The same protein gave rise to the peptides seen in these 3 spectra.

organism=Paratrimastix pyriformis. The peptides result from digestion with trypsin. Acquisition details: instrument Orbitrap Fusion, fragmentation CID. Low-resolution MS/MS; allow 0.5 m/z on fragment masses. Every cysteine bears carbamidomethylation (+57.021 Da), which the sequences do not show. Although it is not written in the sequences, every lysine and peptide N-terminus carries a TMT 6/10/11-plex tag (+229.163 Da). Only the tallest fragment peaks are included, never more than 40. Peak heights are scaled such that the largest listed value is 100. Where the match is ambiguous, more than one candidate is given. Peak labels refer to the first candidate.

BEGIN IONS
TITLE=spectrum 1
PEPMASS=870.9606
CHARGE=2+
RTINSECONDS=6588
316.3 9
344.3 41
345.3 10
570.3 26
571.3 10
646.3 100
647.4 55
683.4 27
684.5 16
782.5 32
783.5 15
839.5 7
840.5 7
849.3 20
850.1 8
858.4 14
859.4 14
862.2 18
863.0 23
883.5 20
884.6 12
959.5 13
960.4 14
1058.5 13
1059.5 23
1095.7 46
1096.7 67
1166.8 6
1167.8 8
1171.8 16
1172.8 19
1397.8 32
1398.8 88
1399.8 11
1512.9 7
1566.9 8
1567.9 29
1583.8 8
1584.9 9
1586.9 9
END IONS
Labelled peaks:
646.3 → y5
858.4 → y7 +PD
959.5 → y8 +T
1058.5 → y9 +V
1171.8 → y10 +I
1397.8 → y12 +PE
344.3 → b1 +N
570.3 → b3 +PE
683.4 → b4 +I
782.5 → b5 +V
883.5 → b6 +T
1095.7 → b8 +PD
1166.8 → b9 +A
1566.9 → b12 +WVD
840.5 → y7-H2O
316.3 → a1
862.2 → p-H2O++
571.3 → b3 13C
647.4 → y5 13C
783.5 → b5 13C
884.6 → b6 13C
Candidate: NPEIVTPDAWVDR (very strong)

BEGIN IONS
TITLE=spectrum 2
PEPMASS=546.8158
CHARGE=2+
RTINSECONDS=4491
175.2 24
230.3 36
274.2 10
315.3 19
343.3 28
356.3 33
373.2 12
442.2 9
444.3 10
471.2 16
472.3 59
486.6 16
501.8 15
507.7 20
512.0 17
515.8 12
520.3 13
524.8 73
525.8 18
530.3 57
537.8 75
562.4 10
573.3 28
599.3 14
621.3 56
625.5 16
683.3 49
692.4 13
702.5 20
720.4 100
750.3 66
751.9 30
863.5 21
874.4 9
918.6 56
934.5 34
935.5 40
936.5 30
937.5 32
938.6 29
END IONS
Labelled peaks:
175.2 → y1 +R
373.2 → y3 +PT
520.3 → y4 +F
621.3 → y5 +T
750.3 → y6 +E
343.3 → b1 +I
472.3 → b2 +E
573.3 → b3 +T
720.4 → b4 +F
918.6 → b6 +PT
315.3 → a1
444.3 → a2
692.4 → a4
537.8 → p-H2O++
Candidate: IETFPTR (very strong)

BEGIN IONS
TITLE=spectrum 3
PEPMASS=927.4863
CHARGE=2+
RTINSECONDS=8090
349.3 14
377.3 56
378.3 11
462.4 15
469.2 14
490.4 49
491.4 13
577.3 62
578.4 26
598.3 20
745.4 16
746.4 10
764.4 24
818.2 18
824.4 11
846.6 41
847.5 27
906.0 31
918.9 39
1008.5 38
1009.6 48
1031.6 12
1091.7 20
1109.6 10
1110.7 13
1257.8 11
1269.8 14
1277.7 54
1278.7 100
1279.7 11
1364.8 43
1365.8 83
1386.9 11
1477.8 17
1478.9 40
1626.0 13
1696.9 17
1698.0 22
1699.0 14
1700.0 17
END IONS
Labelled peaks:
469.2 → y3 +FFR
598.3 → y4 +E
824.4 → y6 +PE
1008.5 → y8 +PS
1109.6 → y9 +T
1277.7 → y11 +PA
1364.8 → y12 +S
1477.8 → y13 +I
377.3 → b1 +F
490.4 → b2 +I
577.3 → b3 +S
745.4 → b5 +PA
846.6 → b6 +T
1091.7 → y9-H2O
349.3 → a1
462.4 → a2
918.9 → p-H2O++
378.3 → b1 13C
491.4 → b2 13C
578.4 → b3 13C
847.5 → b6 13C
Candidate: FISPATPSPEEFFR (very strong)

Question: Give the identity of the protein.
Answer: AP-2 complex subunit alpha-1 (PAPYR_3269, A0ABQ8USV9).